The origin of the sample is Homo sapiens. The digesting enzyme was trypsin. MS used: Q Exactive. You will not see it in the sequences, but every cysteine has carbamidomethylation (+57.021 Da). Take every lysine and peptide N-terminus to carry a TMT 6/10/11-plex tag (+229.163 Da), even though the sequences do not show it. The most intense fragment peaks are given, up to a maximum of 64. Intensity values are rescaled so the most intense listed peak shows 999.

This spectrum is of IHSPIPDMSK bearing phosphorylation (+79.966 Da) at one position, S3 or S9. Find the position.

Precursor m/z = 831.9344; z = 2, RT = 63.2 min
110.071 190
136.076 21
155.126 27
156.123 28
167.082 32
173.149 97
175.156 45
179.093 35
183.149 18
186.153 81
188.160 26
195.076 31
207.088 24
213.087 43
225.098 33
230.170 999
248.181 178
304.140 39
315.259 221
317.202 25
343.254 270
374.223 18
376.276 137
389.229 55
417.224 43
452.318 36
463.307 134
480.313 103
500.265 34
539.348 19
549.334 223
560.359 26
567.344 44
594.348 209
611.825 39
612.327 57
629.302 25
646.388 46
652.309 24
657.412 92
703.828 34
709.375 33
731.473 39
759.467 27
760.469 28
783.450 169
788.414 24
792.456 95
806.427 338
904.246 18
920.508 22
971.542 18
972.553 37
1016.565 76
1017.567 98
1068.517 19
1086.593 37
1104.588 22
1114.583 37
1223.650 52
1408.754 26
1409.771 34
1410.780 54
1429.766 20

Position of the modification: S3. Written out: IHS(ph)PIPDMSK. The assignment to S3 agrees with y2 at 463.307, y3 at 594.348 and y5 at 806.427, while the assignment to S9 does not.

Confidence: confident
Peaks accounted for:
y1: 376.276
y2: 463.307
y3: 594.348
y4: 709.375
y5: 806.427
y7: 1016.565
b1: 343.254
b2: 480.313
y5-18: 788.414
y9-98^2+: 611.825
b3-98: 549.334
b3-18: 629.302
b4-98: 646.388
b5-98: 759.467
b7-98: 971.542
a1: 315.259
a2: 452.318
internal PD: 213.087
imm. H: 110.071
tag ion: 230.170
y9-98^2+ M+1: 612.327